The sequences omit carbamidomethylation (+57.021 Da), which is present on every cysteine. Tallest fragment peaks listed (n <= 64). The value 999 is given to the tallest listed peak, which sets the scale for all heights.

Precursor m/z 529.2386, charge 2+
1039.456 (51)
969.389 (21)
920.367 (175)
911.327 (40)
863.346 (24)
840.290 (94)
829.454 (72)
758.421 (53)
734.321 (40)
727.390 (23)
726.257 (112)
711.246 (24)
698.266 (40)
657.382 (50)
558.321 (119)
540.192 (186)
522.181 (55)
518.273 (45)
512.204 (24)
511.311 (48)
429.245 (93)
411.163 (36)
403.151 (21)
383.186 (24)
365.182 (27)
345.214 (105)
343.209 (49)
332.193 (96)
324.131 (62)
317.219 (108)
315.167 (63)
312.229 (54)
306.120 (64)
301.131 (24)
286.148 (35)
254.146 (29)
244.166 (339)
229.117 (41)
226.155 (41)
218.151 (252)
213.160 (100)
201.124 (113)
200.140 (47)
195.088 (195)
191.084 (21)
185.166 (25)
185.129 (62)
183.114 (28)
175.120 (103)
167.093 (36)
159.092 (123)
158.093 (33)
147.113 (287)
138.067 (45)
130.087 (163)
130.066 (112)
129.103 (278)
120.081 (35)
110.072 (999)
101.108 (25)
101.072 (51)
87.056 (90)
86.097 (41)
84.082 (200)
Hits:
1. HGESEWNAK, probability 99%
Elemental formula: C45H64N14O16; Calculated monoisotopic mass: 1056.4625 Da; Precursor mass error: +0.2 ppm; Matched intensity: 53%; Bonds covered: 7 of 8; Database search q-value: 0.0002; From protein: 2,3-bisphosphoglycerate-dependent phosphoglycerate mutase (gpmA2, A0ABY3Z5M1); Residues: 13-21; Taxon: Streptomyces rimosus; Observed mass: 1056.463 Da
Matched peaks: 110.07 immonium H, 147.11 y1+, 129.10 y1-H2O+, 218.15 y2+, 84.08 immonium K-NH3, 195.09 b2+, 130.09 y1-NH3+, 159.09 immonium W, 201.12 y2-NH3+, 332.19 y3+, 87.06 immonium N, 306.12 b3-H2O+, 315.17 y3-NH3+, 324.13 b3+, 200.14 y2-H2O+, 518.27 y4+, 167.09 a2+, 411.16 b4+, 101.11 immonium K, 301.13 int WN

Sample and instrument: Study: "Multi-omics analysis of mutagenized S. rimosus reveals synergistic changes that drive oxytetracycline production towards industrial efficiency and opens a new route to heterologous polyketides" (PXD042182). The biological source of the sample is Streptomyces rimosus subsp. rimosus. The protein sample was treated with trypsin for digestion. Instrument of acquisition: Q Exactive HF. Where isotope peaks gave a fragment's charge, it was converted to its singly charged m/z.